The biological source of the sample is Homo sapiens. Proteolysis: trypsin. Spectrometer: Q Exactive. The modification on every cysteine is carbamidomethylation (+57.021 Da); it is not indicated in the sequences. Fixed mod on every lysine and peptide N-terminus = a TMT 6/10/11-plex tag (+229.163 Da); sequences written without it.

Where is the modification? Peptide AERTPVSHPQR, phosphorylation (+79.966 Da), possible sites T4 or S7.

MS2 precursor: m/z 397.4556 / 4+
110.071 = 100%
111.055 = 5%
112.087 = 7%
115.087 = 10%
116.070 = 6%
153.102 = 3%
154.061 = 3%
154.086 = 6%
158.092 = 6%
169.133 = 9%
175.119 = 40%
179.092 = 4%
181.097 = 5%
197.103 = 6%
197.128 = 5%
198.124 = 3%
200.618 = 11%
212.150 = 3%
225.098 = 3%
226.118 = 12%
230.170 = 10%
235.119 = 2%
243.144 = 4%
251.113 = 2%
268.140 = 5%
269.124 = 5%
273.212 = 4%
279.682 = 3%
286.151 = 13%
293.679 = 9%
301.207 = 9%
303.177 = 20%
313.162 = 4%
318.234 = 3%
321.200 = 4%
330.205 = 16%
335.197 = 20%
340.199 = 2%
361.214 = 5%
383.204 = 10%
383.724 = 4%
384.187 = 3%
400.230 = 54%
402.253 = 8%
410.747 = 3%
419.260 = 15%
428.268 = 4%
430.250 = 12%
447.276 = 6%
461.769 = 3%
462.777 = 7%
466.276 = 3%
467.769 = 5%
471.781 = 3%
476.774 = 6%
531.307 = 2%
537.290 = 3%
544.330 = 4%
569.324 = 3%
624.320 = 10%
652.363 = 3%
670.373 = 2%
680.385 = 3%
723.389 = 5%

What is seen for b4++ at 384.187, y5 at 624.320 and y6 at 723.389 fits T4 and does not fit S7. The modification sits at T4, so the peptide is AERT[+79.9663]PVSHPQR.

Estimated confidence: very high
Peak identities: {"110.071": "H immonium", "400.230": "y3", "175.119": "y1", "303.177": "y2", "335.197": "b4-H3PO4++", "286.151": "y2-NH3", "226.118": "internal PQ", "430.250": "b2", "200.618": "y3++", "230.170": "cleaved tag", "624.320": "y5", "383.204": "y3-NH3", "293.679": "b3++", "169.133": "internal PV-CO", "301.207": "b1", "402.253": "a2", "112.087": "R-NH3 immonium", "158.092": "y1-NH3", "476.774": "b7-H3PO4++", "197.103": "internal SH-CO", "197.128": "internal PV", "723.389": "y6", "273.212": "a1", "383.724": "b5-H3PO4++", "384.187": "b4++", "198.124": "internal PQ-CO", "537.290": "y4", "569.324": "b3-NH3", "225.098": "internal SH", "235.119": "internal HP"}